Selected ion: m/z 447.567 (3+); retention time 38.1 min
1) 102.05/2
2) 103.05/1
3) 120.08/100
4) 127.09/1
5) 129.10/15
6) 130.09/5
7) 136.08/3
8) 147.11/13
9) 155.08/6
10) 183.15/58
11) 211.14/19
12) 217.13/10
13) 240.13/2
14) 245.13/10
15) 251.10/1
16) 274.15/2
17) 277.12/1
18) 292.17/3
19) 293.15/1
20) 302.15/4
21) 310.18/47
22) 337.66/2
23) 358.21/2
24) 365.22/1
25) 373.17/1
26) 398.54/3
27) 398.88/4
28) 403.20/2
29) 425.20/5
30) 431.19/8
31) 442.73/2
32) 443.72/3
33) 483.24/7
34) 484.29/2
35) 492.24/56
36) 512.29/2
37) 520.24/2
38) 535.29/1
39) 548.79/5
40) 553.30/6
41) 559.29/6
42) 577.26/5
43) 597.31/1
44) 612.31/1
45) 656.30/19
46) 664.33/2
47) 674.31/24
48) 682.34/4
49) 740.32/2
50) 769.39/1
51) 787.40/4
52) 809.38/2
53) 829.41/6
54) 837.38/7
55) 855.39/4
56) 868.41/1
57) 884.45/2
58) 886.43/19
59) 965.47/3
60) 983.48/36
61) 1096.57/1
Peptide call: FPLPGFEKDYK
Certainty: confident
Elemental formula: C66H93N13O17 | Calculated monoisotopic mass: 1339.6812 Da | Share of listed intensity explained: 90% | Backbone bonds with an ion: 10 of 10 | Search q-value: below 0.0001 | Residues whose order the peaks leave open: none
Peaks accounted for:
imm(F) 120.08
int PL-CO 183.15
y8++ 492.24
y2 310.18
y8 983.48
int PGFEKD 674.31
y7 886.43
int PL 211.14
y1-H2O 129.10
y1 147.11
a2 217.13
b2 245.13
int PGFE 431.19
y8-H2O++ 483.24
int PG 155.08
y4 553.30
y6 829.41
int PGFEK 559.29
y3 425.20
y1-NH3 130.09
y9++ 548.79
int PGF 302.15
y5 682.34
y10+++ M+1 398.88
imm(Y) 136.08
y2-H2O 292.17
y10+++ 398.54
y8-H2O 965.47
y7++ 443.72
b3 358.21
b5 512.29
a5 484.29
int FEKD 520.24
y5-H2O 664.33
imm(E) 102.05
int EKD 373.17
y4-H2O 535.29
y7-H2O 868.41
y2-NH3 293.15
int PG-CO 127.09
y10++ 597.31
y9 1096.57
int FE 277.12
int PLPG 365.22

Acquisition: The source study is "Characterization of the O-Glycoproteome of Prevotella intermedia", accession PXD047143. The material is from Prevotella intermedia ATCC 25611 = DSM 20706. Sample details: strain: ATCC 25611. The proteins had been digested by trypsin. MS used: Orbitrap Fusion Lumos.